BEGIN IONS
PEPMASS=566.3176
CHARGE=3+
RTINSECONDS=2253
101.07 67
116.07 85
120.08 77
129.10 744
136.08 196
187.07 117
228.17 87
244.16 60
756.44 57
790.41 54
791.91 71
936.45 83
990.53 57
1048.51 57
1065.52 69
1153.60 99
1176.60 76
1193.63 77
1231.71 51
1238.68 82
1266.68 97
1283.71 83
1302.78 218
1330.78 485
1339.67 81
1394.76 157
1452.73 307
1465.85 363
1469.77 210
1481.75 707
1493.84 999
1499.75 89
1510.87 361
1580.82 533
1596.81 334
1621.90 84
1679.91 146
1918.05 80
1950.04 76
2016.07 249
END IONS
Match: VKIYKSDGIRGLYQG
Reliability: 0.90
Competing matches: none
Mods: none; Monoisotopic mass: 1695.9308 Da; Precursor mass error: +0.1 ppm; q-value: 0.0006; Protein match: ADP/ATP translocase 2 (SLC25A5, Q8SQH5); Species: Bos taurus; Precursor neutral mass: 1695.931 Da; Stretches of unproven order: V1-K2, I3-Y4, S6-L12
Assigned peaks:
  101.07 Imm-Q
  136.08 Imm-Y
  187.07 y2-NH3
  228.17 b2
  1048.51 y10-NH3
  1065.52 y10
  1176.60 y11-NH3
  1193.63 y11
  1302.78 a12
  1330.78 b12
  1339.67 y12-NH3
  1452.73 y13-NH3
  1465.85 a13
  1469.77 y13
  1493.84 b13
  1621.90 b14

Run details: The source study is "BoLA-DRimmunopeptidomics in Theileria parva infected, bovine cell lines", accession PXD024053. The sample derives from Bos taurus. Protease: none.